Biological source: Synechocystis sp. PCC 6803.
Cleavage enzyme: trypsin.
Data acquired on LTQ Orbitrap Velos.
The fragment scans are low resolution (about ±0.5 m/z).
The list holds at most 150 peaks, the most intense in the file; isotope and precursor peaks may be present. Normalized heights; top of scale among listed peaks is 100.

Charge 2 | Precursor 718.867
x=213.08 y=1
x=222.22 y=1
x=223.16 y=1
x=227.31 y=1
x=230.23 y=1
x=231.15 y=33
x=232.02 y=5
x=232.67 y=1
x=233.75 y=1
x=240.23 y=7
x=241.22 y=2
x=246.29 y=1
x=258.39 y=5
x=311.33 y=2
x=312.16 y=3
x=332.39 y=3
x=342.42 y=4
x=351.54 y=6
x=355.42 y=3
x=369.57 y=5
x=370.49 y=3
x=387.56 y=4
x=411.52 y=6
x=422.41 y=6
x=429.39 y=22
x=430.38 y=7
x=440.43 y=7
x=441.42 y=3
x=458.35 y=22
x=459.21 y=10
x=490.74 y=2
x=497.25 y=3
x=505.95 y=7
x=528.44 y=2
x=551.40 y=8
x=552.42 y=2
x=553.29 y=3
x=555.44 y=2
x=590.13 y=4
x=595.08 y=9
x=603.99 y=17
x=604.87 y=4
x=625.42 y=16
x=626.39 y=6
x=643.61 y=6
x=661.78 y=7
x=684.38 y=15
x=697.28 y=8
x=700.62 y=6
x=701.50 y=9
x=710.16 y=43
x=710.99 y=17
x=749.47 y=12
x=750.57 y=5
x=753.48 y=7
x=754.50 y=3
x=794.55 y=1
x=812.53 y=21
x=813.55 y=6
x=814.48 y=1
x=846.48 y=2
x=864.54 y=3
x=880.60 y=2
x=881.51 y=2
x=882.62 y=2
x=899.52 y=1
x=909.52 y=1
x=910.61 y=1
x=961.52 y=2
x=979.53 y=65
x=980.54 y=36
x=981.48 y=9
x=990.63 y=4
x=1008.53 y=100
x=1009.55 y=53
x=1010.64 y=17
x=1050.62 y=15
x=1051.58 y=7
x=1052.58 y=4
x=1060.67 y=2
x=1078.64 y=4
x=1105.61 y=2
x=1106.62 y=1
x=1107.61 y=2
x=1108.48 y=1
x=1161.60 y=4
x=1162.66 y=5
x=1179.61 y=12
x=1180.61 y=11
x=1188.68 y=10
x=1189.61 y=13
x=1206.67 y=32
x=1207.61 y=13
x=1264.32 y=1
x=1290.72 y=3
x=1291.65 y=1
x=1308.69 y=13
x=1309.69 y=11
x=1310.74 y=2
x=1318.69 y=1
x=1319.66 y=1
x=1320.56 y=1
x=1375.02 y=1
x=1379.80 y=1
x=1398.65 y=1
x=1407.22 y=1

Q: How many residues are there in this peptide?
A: It contains 13 residues.

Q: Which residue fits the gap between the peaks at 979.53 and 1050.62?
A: The spacing comes out at 71.09. That corresponds to alanine (A), residue mass 71.04.

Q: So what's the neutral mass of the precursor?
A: 1435.719 Da = 2 × (m/z − 1.00728).

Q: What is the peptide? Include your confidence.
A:
  KEEAPEKPVPTPD (almost certain, 99%)

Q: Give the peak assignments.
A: y2 +PD (231.15), y4 +PT (429.39), y6 +PV (625.42), y7 +K (753.48), y9 +PE (979.53), y10 +A (1050.62), y11 +E (1179.61), y12 +E (1308.69), b4 (458.35), b5 +P (555.44), b6 +E (684.38), b7 +K (812.53), b8 +P (909.52), b9 +V (1008.53), b10 +P (1105.61), b11 +T (1206.67), b11^2 (603.99), y8-H2O (864.54), y9-H2O (961.52), y11-H2O (1161.60), y11-NH3 (1162.66), y12-H2O (1290.72), b2-H2O (240.23), b9-H2O (990.63), b11-H2O (1188.68), b11-NH3 (1189.61), a8 (881.51), parent-H2O^2 (710.16), y6+i (626.39), y7+i (754.50), b7+i (813.55), b8+i (910.61), y9+i (980.54), b9+i (1009.55), y10+i (1051.58), b10+i (1106.62), y11+i (1180.61), b11+i (1207.61), y12+i (1309.69)

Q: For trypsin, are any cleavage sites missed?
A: 1 missed, following K1.

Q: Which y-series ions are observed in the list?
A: y2, y4, y6, y7, y9, y10, y11 and y12.